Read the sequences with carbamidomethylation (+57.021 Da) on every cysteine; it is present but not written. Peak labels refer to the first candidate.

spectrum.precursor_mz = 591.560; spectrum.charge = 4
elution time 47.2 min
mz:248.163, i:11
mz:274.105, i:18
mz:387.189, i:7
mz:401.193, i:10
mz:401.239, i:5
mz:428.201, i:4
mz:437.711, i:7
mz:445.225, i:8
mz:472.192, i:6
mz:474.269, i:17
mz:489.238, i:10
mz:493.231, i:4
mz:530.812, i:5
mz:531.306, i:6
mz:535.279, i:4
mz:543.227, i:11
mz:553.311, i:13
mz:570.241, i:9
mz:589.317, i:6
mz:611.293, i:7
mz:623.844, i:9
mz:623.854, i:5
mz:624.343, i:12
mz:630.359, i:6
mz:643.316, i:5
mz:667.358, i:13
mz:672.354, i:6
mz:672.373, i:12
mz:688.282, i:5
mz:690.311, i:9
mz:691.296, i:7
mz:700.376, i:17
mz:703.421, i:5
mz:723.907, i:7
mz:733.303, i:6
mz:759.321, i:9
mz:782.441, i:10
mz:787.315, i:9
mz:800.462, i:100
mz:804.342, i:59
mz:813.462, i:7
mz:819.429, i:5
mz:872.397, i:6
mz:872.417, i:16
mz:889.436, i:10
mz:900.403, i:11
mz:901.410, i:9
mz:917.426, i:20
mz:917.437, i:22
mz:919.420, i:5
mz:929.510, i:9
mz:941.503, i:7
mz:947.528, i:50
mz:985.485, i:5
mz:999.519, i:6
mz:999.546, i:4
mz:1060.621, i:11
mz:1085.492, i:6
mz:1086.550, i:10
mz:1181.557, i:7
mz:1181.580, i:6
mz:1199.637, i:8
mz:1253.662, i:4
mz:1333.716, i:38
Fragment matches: 248.163 is y2 +TK; 703.421 is y6; 800.462 is y7 +P; 947.528 is y8 +F; 474.269 is y8(2+); 1060.621 is y9 +I; 530.812 is y9(2+); 623.844 is y11(2+) +GE; 1333.716 is y12 +S; 667.358 is y12(2+); 723.907 is y13(2+) +L; 543.227 is b5; 690.311 is b6 +F; 804.342 is b7 +N; 917.426 is b8 +L; 782.441 is y7-18; 929.510 is y8-18; 787.315 is b7-17; 900.403 is b8-17; 889.436 is a8; 274.105 is internal SGE; 387.189 is internal LSGE; 472.192 is internal YGHN; 553.311 is internal PARLD; 624.343 is y11(2+) M+1; 901.410 is b8-17 M+1
Proposed peptide: AYGHNFNLLSGEIFPARLDTK
How sure: 99%
Modified residues: none; Elemental formula: C108H163N29O31; Calculated monoisotopic mass: 2362.2070 Da; Explained intensity: 63%; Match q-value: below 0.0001; Protein's organism: Chryseobacterium nematophagum; Order not shown by the fragments: A1-N5, G11-E12, A16-D19, T20-K21

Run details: This one is from Chryseobacterium nematophagum. The sample: material: culture supernatant (secreted proteins); genotype: wild type; time: overnight culture; extract: TCA precipitation. Cleaved with trypsin. Instrument = timsTOF HT.